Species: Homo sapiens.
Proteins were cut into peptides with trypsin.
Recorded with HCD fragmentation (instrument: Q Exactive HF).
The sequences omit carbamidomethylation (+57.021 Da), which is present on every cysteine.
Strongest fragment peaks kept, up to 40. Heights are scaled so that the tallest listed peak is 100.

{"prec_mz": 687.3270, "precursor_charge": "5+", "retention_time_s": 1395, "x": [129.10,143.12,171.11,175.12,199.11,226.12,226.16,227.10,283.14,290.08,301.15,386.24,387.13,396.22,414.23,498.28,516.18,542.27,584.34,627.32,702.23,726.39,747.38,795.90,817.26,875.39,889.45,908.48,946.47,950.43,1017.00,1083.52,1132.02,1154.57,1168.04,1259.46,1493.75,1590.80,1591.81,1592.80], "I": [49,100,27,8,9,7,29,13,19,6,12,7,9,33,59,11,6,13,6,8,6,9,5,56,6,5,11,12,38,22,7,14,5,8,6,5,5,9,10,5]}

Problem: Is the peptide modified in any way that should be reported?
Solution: No, none to report.

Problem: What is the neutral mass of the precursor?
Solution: Taking the proton mass 1.00728 off the m/z and then multiplying by 5 gives 3431.599 Da.

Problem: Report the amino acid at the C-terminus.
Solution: Arginine, i.e. R.

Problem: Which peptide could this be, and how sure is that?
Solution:
  AVGDKLPECEADDGCPKPPEIAHGYVEHSVR 99%

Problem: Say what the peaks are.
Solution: a(2)+ (143.12), b(2)+ (171.11), y(1)+ (175.12), PE-CO internal (199.11), PK internal (226.16), PE internal (227.10), EC internal (290.08), GDK internal (301.15), PEC internal (387.13), GDKL internal (414.23), y(4)+ (498.28), PECE internal (516.18), y(9)++ (542.27), b(6)+ (584.34), y(5)+ (627.32), PECEAD internal (702.23), y(6)+ (726.39), y(13)++ (747.38), y(14)++ (795.90), y(7)+ (889.45), y(16)++ (908.48), y(8)+ (946.47), y(25)+++ (950.43), y(18)++ (1017.00), y(9)+ (1083.52), y(20)++ (1132.02), y(10)+ (1154.57), y(13)+ (1493.75), y(14)+ (1590.80), y(14)+ isotope (1591.81)